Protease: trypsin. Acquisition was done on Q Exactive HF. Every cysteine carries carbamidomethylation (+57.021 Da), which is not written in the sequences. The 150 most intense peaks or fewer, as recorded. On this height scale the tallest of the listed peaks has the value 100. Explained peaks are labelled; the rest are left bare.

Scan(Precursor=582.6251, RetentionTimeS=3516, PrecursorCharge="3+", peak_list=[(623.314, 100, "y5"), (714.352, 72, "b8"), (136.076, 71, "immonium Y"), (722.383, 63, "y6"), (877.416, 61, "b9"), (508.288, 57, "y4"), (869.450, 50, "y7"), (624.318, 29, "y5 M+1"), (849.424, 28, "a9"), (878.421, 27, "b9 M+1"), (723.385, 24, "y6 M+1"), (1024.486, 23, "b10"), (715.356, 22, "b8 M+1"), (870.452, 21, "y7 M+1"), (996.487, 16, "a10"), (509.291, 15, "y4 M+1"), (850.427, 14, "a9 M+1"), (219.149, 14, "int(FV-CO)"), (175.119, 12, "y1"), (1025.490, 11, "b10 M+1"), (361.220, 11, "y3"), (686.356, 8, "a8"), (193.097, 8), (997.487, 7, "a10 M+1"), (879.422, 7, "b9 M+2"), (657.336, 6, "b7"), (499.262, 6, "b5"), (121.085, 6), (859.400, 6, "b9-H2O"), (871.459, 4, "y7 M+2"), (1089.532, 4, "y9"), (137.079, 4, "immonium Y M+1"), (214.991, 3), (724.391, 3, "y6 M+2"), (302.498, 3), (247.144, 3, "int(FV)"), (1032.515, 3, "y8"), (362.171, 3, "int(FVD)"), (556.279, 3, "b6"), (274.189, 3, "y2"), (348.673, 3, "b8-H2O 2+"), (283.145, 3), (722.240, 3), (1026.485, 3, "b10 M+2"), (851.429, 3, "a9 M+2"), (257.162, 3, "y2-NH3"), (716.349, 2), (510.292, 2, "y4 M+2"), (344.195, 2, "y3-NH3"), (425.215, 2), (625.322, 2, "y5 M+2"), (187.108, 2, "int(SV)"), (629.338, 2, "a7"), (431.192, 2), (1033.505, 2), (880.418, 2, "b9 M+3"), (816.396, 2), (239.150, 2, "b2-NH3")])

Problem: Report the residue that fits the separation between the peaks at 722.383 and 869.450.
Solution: The two peaks differ by 147.067; this matches phenylalanine (F), residue mass 147.068.

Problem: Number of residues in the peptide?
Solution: Length: 16 residues.

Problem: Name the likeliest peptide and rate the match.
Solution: VRGGEGTGYFVDFSVR - very strong

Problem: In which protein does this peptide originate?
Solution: Histidine-rich glycoprotein (HRG, P04196), residues 186 to 201.

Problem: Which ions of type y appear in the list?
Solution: y1, y2, y3, y4, y5, y6, y7, y8 and y9.